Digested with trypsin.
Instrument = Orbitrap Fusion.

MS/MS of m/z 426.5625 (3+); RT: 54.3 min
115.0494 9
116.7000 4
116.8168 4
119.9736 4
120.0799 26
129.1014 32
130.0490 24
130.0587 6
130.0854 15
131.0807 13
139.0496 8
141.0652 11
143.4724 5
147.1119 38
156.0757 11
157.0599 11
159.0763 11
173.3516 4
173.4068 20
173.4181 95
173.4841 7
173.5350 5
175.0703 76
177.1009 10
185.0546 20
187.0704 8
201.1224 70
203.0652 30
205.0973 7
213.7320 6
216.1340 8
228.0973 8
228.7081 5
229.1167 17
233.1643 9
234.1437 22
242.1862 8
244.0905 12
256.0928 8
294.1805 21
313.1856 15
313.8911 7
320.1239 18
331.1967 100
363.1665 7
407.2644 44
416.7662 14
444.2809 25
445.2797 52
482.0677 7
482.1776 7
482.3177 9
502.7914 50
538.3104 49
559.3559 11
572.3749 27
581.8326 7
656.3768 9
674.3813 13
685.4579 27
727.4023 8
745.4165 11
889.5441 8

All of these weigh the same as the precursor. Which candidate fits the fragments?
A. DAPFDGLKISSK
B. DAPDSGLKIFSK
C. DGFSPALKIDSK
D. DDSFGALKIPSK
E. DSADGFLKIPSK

DSADGFLKIPSK, labeled E. Matching the b and y ions to the spectrum gives 4 for A, 4 for B, 4 for C, 8 for D and 13 for E.

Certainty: 99%
Peak annotations: Imm-F = 120.0799, y1-H2O = 129.1014, y1-NH3 = 130.0854, internal SA-CO = 131.0807, internal SA-H2O = 141.0652, y1 = 147.1119, internal SA = 159.0763, a2 = 175.0703, internal GF-CO = 177.1009, b2-H2O = 185.0546, internal AD = 187.0704, b2 = 203.0652, internal GF = 205.0973, y2-H2O = 216.1340, y2 = 234.1437, internal LK = 242.1862, internal ADG = 244.0905, b3-H2O = 256.0928, y3-H2O = 313.1856, internal DGF = 320.1239, y3 = 331.1967, y7 2+ = 416.7662, y4 = 444.2809, y8 2+ = 445.2797, y9 2+ = 502.7914, y10 2+ = 538.3104, y5 = 572.3749, y11 2+ = 581.8326, y6 = 685.4579, y8 = 889.5441